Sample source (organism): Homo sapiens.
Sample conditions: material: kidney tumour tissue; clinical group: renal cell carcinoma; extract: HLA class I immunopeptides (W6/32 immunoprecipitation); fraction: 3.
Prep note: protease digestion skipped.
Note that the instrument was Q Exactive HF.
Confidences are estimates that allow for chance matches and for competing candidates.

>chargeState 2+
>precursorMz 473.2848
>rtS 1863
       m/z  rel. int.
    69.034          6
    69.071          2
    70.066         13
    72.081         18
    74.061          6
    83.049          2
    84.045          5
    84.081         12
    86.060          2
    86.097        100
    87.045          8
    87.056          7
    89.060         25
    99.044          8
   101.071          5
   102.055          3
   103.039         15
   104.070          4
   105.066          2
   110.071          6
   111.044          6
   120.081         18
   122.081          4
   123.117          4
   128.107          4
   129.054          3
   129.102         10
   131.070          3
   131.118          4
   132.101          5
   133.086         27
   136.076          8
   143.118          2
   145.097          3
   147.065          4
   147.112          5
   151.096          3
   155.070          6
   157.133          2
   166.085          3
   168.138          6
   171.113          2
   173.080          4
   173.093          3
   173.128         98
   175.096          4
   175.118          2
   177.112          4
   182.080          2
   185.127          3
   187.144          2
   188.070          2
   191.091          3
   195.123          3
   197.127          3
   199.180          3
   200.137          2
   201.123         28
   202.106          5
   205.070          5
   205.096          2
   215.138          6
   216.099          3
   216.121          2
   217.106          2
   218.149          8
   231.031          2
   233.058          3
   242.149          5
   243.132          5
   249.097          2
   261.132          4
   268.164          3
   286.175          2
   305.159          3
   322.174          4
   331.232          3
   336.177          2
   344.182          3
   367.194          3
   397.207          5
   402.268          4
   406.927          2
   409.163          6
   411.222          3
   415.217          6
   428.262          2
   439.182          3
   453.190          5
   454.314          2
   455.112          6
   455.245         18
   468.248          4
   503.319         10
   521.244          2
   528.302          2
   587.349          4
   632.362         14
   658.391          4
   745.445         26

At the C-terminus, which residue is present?
Lysine (K)

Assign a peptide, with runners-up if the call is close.
#1 SILETALAK, 0.99

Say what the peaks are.
86.097 imm(L/I)
173.128 a2
201.123 b2
745.445 y7
632.362 y6
84.081 imm(K-NH3)
129.102 y1-H2O
503.319 y5
218.149 y2
415.217 LETA internal
74.061 imm(T)
147.112 y1
84.045 imm(E-H2O)
402.268 y4
344.182 LET internal
331.232 y3
268.164 TAL-H2O internal
102.055 imm(E)
286.175 TAL internal
200.137 y2-H2O

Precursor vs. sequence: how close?
The theoretical value, m/z 473.2844, yields a relative error of +0.8 ppm.

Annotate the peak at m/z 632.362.
m/z 632.362 is y6: the last 6 residues (ETALAK), charge 1+.

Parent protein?
Golgin subfamily A member 3 (GOLGA3, Q08378), residues 1136 to 1144.